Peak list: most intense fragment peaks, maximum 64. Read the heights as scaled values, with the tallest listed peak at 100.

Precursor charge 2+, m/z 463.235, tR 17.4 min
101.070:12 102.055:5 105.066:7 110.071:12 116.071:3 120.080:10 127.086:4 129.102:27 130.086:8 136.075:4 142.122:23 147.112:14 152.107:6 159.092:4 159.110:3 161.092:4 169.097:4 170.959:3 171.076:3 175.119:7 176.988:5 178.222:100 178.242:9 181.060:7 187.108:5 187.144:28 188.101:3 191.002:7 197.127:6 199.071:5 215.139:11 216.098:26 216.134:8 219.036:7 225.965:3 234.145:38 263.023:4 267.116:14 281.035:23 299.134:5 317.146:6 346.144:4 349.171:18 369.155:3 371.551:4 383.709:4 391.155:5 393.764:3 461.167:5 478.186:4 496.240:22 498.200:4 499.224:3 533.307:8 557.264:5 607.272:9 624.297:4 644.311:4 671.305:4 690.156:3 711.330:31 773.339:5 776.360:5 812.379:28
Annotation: y1 +K 147.11; y2 +S 234.15; y3 +D 349.17; y4 +F 496.24; y5 +Q 624.30; y6 +S 711.33; y7 +T 812.38; b2 +IT 215.14; y1-H2O 129.10; y1-NH3 130.09; y2-H2O 216.13; y5-NH3 607.27; b2-H2O 197.13; a2 187.14; int. TSQ-H2O 299.13; int. TSQ 317.15; imm(Q) 101.07; imm(F) 120.08
Call: ITSQFDSK (confidence 0.99)
Modifications: none
Chemical formula: C40H64N10O15
Calculated mass: 924.4553 Da
Share of listed intensity explained: 43%
Bonds covered: 7 of 7

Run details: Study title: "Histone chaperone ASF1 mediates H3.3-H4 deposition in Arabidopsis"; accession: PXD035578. Sample: Arabidopsis thaliana. The study asks whether the Arabidopsis histone chaperone ASF1 works with the HIRA (H3.3) or CAF-1 (H3.1) deposition pathway. Immunoprecipitation-mass spectrometry of tagged ASF1A and ASF1B from inflorescences identified interacting proteins, alongside genetic, chromatin and transcriptomic analyses of asf1 mutants. Sample conditions: strain: Col-0; method: IP-MS, 140 min gradient, Orbitrap. Proteins were cut into peptides with trypsin. Fragmentation by HCD.